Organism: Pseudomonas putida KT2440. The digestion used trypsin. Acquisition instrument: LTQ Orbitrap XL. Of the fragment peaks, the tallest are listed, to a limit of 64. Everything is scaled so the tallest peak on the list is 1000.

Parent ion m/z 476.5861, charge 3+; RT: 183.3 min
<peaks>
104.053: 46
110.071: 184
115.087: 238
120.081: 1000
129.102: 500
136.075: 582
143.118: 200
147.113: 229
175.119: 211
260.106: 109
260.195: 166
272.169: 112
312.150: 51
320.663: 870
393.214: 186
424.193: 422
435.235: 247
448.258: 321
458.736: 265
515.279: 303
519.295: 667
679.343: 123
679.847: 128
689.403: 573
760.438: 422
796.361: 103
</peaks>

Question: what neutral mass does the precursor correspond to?
Applying (m/z − 1.00728) × 3 yields 1426.736 Da.

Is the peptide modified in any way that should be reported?
Negative.

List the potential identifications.
ATHNPFAGLAGMLK - confident

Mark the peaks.
immonium M (104.053), immonium H (110.071), immonium F (120.081), y1-18 (129.102), y1 (147.113), int AGM (260.106), y2 (260.195), b4 (424.193), y4 (448.258), y5 (519.295), y7 (689.403), y8 (760.438)

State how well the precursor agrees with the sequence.
Computed m/z 476.5870, giving -1.8 ppm error.